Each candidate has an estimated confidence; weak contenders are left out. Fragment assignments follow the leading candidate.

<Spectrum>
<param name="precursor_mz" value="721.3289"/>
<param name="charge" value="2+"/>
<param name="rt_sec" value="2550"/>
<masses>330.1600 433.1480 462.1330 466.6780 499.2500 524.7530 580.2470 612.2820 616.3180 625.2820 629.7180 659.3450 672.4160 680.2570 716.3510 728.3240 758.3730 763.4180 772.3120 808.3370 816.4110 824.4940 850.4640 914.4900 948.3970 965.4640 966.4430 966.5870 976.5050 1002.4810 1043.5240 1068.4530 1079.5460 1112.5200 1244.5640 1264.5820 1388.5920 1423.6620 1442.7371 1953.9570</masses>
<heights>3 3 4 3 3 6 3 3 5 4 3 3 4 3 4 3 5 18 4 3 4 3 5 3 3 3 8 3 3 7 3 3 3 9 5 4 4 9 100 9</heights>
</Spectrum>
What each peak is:
- y6, 763.4180
- y8 +DS, 965.4640
- y9 +M[Oxidation], 1112.5200
- b3 +LSE, 330.1600
- y10-H2O²⁺, 612.2820
- y11-CH4SO, 1264.5820
Peptide matches:
#1 LSEM[Oxidation]DSFNNQLK 0.90
Formula: C60H96N16O23S; Matched intensity: 14%; Residues whose order the peaks leave open: L1-E3, D5-S6, F7-K12

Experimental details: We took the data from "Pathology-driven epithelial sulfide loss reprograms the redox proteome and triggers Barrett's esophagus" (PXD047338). The origin of the sample is Homo sapiens. Sample conditions: material: esophageal biopsy. Enzymatic digestion was performed using trypsin. Acquisition instrument: timsTOF Pro 2.